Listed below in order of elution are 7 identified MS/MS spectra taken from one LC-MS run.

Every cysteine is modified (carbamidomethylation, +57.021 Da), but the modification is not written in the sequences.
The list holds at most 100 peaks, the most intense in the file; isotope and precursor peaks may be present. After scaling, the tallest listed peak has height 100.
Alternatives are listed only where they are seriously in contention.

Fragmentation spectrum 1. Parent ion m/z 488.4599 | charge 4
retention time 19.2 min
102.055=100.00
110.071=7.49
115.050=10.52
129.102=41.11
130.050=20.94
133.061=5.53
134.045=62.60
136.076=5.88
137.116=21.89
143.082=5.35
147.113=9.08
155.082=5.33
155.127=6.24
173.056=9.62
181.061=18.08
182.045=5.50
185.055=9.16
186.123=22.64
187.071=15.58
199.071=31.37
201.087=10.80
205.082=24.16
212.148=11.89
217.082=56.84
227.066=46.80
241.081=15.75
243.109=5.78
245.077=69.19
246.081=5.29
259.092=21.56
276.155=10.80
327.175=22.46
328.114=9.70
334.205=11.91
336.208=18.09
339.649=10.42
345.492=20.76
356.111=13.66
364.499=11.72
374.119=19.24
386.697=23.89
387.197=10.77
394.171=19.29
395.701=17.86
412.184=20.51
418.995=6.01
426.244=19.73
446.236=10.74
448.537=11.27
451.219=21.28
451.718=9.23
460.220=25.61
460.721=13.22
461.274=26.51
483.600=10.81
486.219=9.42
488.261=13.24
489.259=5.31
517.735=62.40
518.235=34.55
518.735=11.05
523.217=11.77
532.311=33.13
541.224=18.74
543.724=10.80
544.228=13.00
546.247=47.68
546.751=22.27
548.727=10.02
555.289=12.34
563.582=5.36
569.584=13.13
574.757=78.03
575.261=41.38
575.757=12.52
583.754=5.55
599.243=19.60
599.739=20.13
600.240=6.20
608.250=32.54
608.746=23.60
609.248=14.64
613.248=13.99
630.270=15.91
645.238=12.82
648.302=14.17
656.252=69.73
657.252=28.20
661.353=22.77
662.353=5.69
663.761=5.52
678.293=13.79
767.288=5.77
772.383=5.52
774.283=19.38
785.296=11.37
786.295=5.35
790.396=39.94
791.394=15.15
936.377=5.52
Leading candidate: EDGKEDEGGN[+0.9840]EEEAGKEK (99%)
PTMs: deamidation on N10
Error: +6.7 ppm
Cleavages seen: 12 of 17
Protein match: High mobility group nucleosome-binding domain-containing protein 5 (HMGN5, P82970)
Measured neutral mass: 1949.810 Da
Residues whose order the peaks leave open: E1-D2, G3-E7
Peak assignments:
* 102.055 = a_1
* 115.050 = internal GG
* 129.102 = y_1-H2O
* 147.113 = y_1
* 173.056 = internal DG
* 186.123 = internal GK
* 187.071 = internal EG
* 201.087 = internal EA
* 217.082 = a_2
* 227.066 = b_2-H2O
* 241.081 = internal EE-H2O
* 245.077 = b_2
* 246.081 = b_2 13C
* 259.092 = internal EE
* 276.155 = y_2
* 345.492 = y_9+++
* 356.111 = internal EDE-H2O
* 364.499 = y_10+++
* 374.119 = internal EDE
* 386.697 = y_7-H2O++
* 387.197 = y_7-H2O++ 13C
* 395.701 = y_7++
* 412.184 = b_4-H2O
* 451.219 = y_8-H2O++
* 451.718 = y_8-H2O++ 13C
* 460.220 = y_8++
* 460.721 = y_8++ 13C
* 461.274 = y_4
* 517.735 = y_9++
* 518.235 = y_9++ 13C
* 518.735 = y_9++ 13C2
* 532.311 = y_5
* 541.224 = b_5-H2O
* 546.247 = y_10++
* 546.751 = y_10++ 13C
* 569.584 = y_16+++
* 574.757 = y_11++
* 575.261 = y_11++ 13C
* 630.270 = y_12-H2O++
* 656.252 = b_6-H2O
* 657.252 = b_6-H2O 13C
* 661.353 = y_6
* 662.353 = y_6 13C
* 772.383 = y_7-H2O
* 774.283 = b_15++
* 785.296 = b_7-H2O
* 786.295 = b_7-H2O 13C
* 790.396 = y_7
* 791.394 = y_7 13C

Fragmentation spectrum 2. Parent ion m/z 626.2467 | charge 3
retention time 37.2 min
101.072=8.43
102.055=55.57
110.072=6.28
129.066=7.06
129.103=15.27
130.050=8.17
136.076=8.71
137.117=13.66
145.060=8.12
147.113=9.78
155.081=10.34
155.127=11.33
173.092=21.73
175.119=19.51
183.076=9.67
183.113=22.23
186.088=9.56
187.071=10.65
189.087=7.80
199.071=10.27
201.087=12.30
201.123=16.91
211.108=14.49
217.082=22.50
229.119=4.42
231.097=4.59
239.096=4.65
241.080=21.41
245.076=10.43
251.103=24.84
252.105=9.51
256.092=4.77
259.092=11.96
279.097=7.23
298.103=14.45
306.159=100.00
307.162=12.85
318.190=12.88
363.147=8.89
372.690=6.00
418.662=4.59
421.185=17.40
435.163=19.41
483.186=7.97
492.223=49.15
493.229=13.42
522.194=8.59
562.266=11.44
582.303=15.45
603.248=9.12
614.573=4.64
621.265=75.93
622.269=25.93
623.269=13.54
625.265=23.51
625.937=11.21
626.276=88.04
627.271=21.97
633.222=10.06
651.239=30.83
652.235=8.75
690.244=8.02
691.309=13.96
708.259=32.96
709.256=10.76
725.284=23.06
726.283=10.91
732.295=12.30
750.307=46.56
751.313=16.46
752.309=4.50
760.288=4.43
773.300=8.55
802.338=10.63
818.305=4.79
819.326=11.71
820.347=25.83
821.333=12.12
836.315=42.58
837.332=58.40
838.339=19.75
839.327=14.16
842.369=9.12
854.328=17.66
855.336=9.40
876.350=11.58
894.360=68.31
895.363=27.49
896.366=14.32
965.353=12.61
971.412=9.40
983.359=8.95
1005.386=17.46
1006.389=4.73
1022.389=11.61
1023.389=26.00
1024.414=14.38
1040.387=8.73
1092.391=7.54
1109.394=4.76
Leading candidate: EAN[+0.9840]HSEGQEGSEEADMR (95%) / EANHSEGQ[+0.9840]EGSEEADMR (5%)
Positional isomers that this scan does not fully resolve.
PTMs: deamidation on N3
Error: +0.3 ppm
Cleavages seen: 10 of 16
Protein match: Serine/threonine-protein kinase Nek1 (NEK1, Q96PY6)
Measured neutral mass: 1875.718 Da
Residues whose order the peaks leave open: E1-A2, N3-Q8
Peak assignments for the leading candidate:
* 101.072 = Imm-Q
* 102.055 = a_1
* 110.072 = Imm-H
* 145.060 = internal GS
* 173.092 = a_2
* 175.119 = y_1
* 183.076 = b_2-H2O
* 186.088 = internal GQ
* 187.071 = internal AN[+0.9840]
* 189.087 = internal SE-CO
* 199.071 = internal SE-H2O
* 201.087 = b_2
* 217.082 = internal SE
* 231.097 = internal EE-CO
* 241.080 = internal EE-H2O
* 259.092 = internal EE
* 298.103 = b_3-H2O
* 306.159 = y_2
* 307.162 = y_2 13C
* 418.662 = b_8-H2O++
* 421.185 = y_3
* 435.163 = b_4-H2O
* 483.186 = b_9-H2O++
* 492.223 = y_4
* 493.229 = y_4 13C
* 522.194 = b_5-H2O
* 603.248 = y_5-H2O
* 621.265 = y_5
* 622.269 = y_5 13C
* 623.269 = y_5 13C2
* 651.239 = b_6-H2O
* 708.259 = b_7-H2O
* 709.256 = b_7-H2O 13C
* 732.295 = y_6-H2O
* 750.307 = y_6
* 751.313 = y_6 13C
* 752.309 = y_6 13C2
* 819.326 = y_7-H2O
* 836.315 = b_8-H2O
* 837.332 = y_7
* 838.339 = y_7 13C
* 854.328 = b_8
* 855.336 = b_8 13C
* 876.350 = y_8-H2O
* 894.360 = y_8
* 895.363 = y_8 13C
* 896.366 = y_8 13C2
* 965.353 = b_9-H2O
* 983.359 = b_9
* 1005.386 = y_9-H2O
* 1006.389 = y_9-H2O 13C
* 1022.389 = b_10-H2O
* 1023.389 = y_9
* 1040.387 = b_10

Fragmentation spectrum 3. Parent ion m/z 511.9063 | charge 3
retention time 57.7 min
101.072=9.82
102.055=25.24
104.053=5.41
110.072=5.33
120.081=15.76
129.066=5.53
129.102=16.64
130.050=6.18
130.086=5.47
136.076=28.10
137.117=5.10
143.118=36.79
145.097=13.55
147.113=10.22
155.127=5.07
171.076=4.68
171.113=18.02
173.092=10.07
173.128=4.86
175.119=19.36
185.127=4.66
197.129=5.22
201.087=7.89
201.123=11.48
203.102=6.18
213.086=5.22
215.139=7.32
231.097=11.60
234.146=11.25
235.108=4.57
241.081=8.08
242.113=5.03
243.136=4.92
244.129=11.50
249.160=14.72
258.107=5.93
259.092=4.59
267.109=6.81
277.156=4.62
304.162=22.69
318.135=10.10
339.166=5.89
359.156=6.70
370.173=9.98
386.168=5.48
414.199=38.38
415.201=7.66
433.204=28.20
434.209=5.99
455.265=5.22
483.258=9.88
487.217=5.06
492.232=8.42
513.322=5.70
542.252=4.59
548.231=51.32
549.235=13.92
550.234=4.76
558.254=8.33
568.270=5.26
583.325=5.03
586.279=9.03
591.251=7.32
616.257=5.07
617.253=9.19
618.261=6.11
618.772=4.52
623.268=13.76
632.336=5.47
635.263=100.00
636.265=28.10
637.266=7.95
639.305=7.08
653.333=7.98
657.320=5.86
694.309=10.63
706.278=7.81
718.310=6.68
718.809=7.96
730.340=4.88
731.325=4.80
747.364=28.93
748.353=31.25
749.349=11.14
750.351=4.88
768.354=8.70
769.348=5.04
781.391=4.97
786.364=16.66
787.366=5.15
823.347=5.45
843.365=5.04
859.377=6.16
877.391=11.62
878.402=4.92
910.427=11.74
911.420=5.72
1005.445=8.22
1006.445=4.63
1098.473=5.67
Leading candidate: AVTEQGAELSN[+0.9840]EER (99%)
PTMs: deamidation on N11
Error: +1.1 ppm
Cleavages seen: 10 of 13
Protein match: 14-3-3 protein theta (YWHAQ, P27348)
Measured neutral mass: 1532.697 Da
Residues whose order the peaks leave open: A1-V2, T3-Q5
Peak assignments:
* 101.072 = Imm-Q
* 102.055 = Imm-E
* 129.066 = internal GA
* 143.118 = a_2
* 171.113 = b_2
* 173.092 = internal AE-CO
* 173.128 = internal VT-CO
* 175.119 = y_1
* 201.087 = internal AE
* 201.123 = internal VT
* 203.102 = internal TE-CO
* 213.086 = internal TE-H2O
* 215.139 = internal EL-CO
* 231.097 = internal TE
* 241.081 = internal EE-H2O
* 243.136 = internal EL
* 258.107 = internal EQ
* 259.092 = internal EE
* 304.162 = y_2
* 318.135 = y_5++
* 359.156 = internal TEQ
* 386.168 = internal EQGA
* 433.204 = y_3
* 434.209 = y_3 13C
* 548.231 = y_4
* 549.235 = y_4 13C
* 550.234 = y_4 13C2
* 558.254 = y_10-H2O++
* 568.270 = b_6-H2O
* 586.279 = b_6
* 617.253 = y_5-H2O
* 618.261 = y_5-H2O 13C
* 623.268 = y_11-NH3++
* 635.263 = y_5
* 636.265 = y_5 13C
* 637.266 = y_5 13C2
* 639.305 = b_7-H2O
* 657.320 = b_7
* 730.340 = y_6-H2O
* 731.325 = y_6-NH3
* 748.353 = y_6
* 768.354 = b_8-H2O
* 786.364 = b_8
* 787.366 = b_8 13C
* 859.377 = y_7-H2O
* 877.391 = y_7
* 878.402 = y_7 13C
* 1005.445 = y_9
* 1006.445 = y_9 13C

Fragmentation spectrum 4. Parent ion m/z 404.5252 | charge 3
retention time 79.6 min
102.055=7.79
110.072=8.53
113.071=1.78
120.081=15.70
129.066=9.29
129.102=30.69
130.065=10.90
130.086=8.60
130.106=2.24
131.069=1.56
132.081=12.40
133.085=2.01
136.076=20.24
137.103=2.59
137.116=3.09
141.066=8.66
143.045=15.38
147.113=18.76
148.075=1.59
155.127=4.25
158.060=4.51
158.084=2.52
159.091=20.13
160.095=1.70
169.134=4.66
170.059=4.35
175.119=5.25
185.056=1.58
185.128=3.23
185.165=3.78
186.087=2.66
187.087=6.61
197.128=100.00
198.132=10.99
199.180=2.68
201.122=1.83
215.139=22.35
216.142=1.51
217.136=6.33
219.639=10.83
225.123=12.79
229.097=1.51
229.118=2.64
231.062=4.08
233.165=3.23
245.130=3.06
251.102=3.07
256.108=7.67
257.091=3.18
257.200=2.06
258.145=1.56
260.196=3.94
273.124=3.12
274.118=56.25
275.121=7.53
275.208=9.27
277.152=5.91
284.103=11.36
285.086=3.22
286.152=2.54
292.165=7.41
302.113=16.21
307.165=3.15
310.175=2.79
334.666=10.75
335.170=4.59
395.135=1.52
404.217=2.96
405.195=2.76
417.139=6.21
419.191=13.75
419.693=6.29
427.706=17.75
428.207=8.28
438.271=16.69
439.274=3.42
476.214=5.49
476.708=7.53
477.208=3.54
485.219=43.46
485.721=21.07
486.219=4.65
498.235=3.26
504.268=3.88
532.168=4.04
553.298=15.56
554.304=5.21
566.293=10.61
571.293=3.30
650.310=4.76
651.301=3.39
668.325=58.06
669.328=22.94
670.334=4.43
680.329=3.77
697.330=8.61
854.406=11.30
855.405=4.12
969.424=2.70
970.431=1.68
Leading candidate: ELN[+0.9840]WDDYKK (99%)
PTMs: deamidation on N3
Error: +2.6 ppm
Cleavages seen: 7 of 8
Protein match: Glycerol-3-phosphate dehydrogenase, mitochondrial (GPD2, P43304)
Measured neutral mass: 1210.554 Da
Residues whose order the peaks leave open: E1-L2
Peak assignments:
* 102.055 = a_1
* 129.102 = y_1-H2O
* 130.086 = y_1-NH3
* 130.106 = y_1-H2O 13C
* 136.076 = Imm-Y
* 147.113 = y_1
* 159.091 = Imm-W
* 160.095 = Imm-W 13C
* 201.122 = internal LN[+0.9840]-CO
* 215.139 = a_2
* 216.142 = a_2 13C
* 219.639 = y_3++
* 225.123 = b_2-H2O
* 229.118 = internal LN[+0.9840]
* 231.062 = internal DD
* 257.200 = y_2-H2O
* 274.118 = internal N[+0.9840]W-CO
* 275.121 = internal N[+0.9840]W-CO 13C
* 275.208 = y_2
* 277.152 = y_4++
* 292.165 = internal YK
* 302.113 = internal N[+0.9840]W
* 334.666 = y_5++
* 335.170 = y_5++ 13C
* 417.139 = internal N[+0.9840]WD
* 419.191 = y_6-NH3++
* 419.693 = y_6-NH3++ 13C
* 427.706 = y_6++
* 428.207 = y_6++ 13C
* 438.271 = y_3
* 439.274 = y_3 13C
* 476.214 = y_7-H2O++
* 476.708 = y_7-NH3++
* 477.208 = y_7-NH3++ 13C
* 485.219 = y_7++
* 485.721 = y_7++ 13C
* 486.219 = y_7++ 13C2
* 532.168 = internal N[+0.9840]WDD
* 553.298 = y_4
* 554.304 = y_4 13C
* 650.310 = y_5-H2O
* 651.301 = y_5-NH3
* 668.325 = y_5
* 669.328 = y_5 13C
* 670.334 = y_5 13C2
* 854.406 = y_6
* 855.405 = y_6 13C
* 969.424 = y_7
* 970.431 = y_7 13C

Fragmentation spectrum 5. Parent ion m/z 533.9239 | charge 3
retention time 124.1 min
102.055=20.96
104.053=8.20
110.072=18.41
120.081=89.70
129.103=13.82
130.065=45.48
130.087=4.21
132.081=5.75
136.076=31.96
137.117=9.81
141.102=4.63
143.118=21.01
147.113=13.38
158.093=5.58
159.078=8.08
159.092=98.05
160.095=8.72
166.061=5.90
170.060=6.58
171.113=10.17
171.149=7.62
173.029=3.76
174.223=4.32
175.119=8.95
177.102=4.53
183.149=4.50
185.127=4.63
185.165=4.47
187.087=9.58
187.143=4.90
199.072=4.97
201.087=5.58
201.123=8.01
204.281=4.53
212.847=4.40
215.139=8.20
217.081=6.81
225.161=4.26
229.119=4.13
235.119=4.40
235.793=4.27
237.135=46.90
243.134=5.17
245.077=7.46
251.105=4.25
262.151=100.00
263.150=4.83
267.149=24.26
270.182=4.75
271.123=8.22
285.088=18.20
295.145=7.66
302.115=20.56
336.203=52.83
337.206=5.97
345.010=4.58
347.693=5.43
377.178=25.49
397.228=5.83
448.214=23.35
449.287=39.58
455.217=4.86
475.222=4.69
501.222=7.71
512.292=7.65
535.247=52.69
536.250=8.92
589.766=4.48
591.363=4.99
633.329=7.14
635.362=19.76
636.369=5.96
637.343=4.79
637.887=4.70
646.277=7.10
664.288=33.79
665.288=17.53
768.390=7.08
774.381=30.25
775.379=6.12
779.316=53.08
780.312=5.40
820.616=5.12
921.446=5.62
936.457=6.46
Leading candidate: VHVLWWN[+0.9840]ESADSR (99%)
PTMs: deamidation on N7
Error: +1.3 ppm
Cleavages seen: 10 of 12
Measured neutral mass: 1598.750 Da
Residues whose order the peaks leave open: V1-H2, E8-S9
Peak assignments:
* 102.055 = Imm-E
* 110.072 = Imm-H
* 158.093 = y_1-NH3
* 159.092 = Imm-W
* 160.095 = Imm-W 13C
* 175.119 = y_1
* 199.072 = internal ES-H2O
* 217.081 = internal ES
* 237.135 = b_2
* 245.077 = internal N[+0.9840]E
* 262.151 = y_2
* 302.115 = internal WN[+0.9840]
* 336.203 = b_3
* 337.206 = b_3 13C
* 377.178 = y_3
* 448.214 = y_4
* 449.287 = b_4
* 455.217 = y_11+++
* 635.362 = b_5
* 636.369 = b_5 13C
* 646.277 = y_6-H2O
* 664.288 = y_6
* 665.288 = y_6 13C
* 779.316 = y_7

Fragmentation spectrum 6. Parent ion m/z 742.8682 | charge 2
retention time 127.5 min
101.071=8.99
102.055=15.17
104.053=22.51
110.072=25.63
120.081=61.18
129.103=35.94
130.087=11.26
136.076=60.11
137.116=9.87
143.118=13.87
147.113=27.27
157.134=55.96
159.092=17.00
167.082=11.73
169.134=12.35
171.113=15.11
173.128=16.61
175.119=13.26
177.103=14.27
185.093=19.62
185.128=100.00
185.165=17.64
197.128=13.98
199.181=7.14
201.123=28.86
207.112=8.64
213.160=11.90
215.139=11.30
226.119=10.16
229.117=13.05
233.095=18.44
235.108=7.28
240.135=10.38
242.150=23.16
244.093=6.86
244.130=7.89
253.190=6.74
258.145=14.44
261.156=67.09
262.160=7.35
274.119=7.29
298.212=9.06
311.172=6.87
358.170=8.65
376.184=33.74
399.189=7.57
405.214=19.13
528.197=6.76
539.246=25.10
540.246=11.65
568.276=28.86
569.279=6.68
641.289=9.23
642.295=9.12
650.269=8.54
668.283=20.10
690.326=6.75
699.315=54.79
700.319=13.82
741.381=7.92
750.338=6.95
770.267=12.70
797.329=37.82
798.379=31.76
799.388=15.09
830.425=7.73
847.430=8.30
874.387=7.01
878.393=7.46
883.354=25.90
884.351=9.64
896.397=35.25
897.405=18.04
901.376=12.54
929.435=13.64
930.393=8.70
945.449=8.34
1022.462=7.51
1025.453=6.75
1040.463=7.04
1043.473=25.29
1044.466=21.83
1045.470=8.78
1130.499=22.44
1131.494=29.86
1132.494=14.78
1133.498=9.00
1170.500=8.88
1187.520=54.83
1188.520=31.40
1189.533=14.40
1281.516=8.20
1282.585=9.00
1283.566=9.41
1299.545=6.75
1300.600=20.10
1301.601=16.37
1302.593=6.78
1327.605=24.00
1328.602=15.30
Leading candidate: LALGSFVEEYN[+0.9840]NK (98%)
PTMs: deamidation on N11
Error: +1.6 ppm
Cleavages seen: 11 of 12
Protein match: DDB1- and CUL4-associated factor 7 (DCAF7, P61962)
Measured neutral mass: 1483.722 Da
Residues whose order the peaks leave open: L1-A2
Peak assignments:
* 102.055 = Imm-E
* 120.081 = Imm-F
* 129.103 = y_1-H2O
* 130.087 = y_1-NH3
* 136.076 = Imm-Y
* 143.118 = internal LG-CO
* 147.113 = y_1
* 157.134 = a_2
* 171.113 = internal LG
* 185.128 = b_2
* 201.123 = internal VE-CO
* 207.112 = internal SF-CO
* 229.117 = internal VE
* 235.108 = internal SF
* 240.135 = internal LGS-H2O
* 242.150 = internal ALG
* 244.130 = y_2-NH3
* 258.145 = internal LGS
* 261.156 = y_2
* 262.160 = y_2 13C
* 298.212 = b_3
* 358.170 = y_3-H2O
* 376.184 = y_3
* 405.214 = internal LGSF
* 539.246 = y_4
* 540.246 = y_4 13C
* 668.283 = y_5
* 797.329 = y_6
* 878.393 = y_7-H2O
* 896.397 = y_7
* 897.405 = y_7 13C
* 1025.453 = y_8-H2O
* 1043.473 = y_8
* 1130.499 = y_9
* 1131.494 = y_9 13C
* 1132.494 = y_9 13C2
* 1133.498 = y_9 13C3
* 1170.500 = y_10-NH3
* 1187.520 = y_10
* 1188.520 = y_10 13C
* 1189.533 = y_10 13C2
* 1282.585 = y_11-H2O
* 1283.566 = y_11-NH3
* 1300.600 = y_11
* 1301.601 = y_11 13C

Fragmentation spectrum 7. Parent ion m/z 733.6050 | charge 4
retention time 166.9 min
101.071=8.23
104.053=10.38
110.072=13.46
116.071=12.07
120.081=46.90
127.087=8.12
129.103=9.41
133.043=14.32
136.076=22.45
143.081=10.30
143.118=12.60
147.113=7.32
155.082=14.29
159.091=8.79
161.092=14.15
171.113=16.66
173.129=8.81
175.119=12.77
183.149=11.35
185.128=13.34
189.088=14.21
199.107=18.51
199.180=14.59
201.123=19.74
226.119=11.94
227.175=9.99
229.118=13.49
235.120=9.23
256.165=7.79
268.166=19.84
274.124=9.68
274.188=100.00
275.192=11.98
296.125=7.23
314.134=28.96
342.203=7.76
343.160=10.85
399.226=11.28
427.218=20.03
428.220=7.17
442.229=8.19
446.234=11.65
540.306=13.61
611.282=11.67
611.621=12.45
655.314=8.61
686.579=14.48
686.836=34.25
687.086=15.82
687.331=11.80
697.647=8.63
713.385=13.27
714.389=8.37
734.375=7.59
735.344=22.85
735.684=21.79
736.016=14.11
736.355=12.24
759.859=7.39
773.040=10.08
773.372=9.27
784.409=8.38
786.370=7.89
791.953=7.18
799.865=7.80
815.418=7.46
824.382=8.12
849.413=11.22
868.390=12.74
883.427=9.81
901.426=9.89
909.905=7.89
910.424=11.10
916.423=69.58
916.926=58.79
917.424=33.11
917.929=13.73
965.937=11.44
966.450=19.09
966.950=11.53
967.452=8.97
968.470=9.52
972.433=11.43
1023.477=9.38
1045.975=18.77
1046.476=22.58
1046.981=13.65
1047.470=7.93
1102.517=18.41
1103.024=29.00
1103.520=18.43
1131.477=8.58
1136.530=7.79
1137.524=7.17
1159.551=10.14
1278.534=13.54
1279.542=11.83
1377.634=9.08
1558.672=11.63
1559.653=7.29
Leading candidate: STPTDLILCVPHLYSCLEDRN[+0.9840]GDVR (90%)
PTMs: deamidation on N21
Error: +0.2 ppm
Cleavages seen: 8 of 24
Protein match: Cytoskeleton-associated protein 5 (CKAP5, Q14008)
Measured neutral mass: 2930.391 Da
Residues whose order the peaks leave open: S1-T2, P3-L6, C9-V10, P11-N21, G22-D23
Peak assignments:
* 110.072 = Imm-H
* 133.043 = Imm-C(cam)
* 136.076 = Imm-Y
* 161.092 = a_2
* 175.119 = y_1
* 189.088 = b_2
* 274.188 = y_2
* 275.192 = y_2 13C
* 296.125 = internal PTD-H2O
* 314.134 = internal PTD
* 342.203 = internal DLI
* 427.218 = internal PTDL
* 428.220 = internal PTDL 13C
* 446.234 = y_4
* 540.306 = internal PTDLI
* 611.282 = y_15+++
* 611.621 = y_15+++ 13C
* 697.647 = y_17+++
* 735.344 = y_18+++
* 735.684 = y_18+++ 13C
* 736.016 = y_18+++ 13C2
* 736.355 = y_18+++ 13C3
* 773.040 = y_19+++
* 773.372 = y_19+++ 13C
* 916.423 = y_15++
* 916.926 = y_15++ 13C
* 917.424 = y_15++ 13C2
* 917.929 = y_15++ 13C3
* 1045.975 = y_17++
* 1046.476 = y_17++ 13C
* 1046.981 = y_17++ 13C2
* 1102.517 = y_18++
* 1103.024 = y_18++ 13C
* 1103.520 = y_18++ 13C2

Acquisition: Organism: Homo sapiens. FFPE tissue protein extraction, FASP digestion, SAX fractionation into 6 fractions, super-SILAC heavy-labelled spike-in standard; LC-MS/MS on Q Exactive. Sample conditions: material: prostate tissue, FFPE radical prostatectomy; extract: whole cell protein extract, FASP digest; method: super-SILAC spike-in, SAX fractionation, Q Exactive. Peptides were produced with trypsin as the protease. Frag. method: HCD.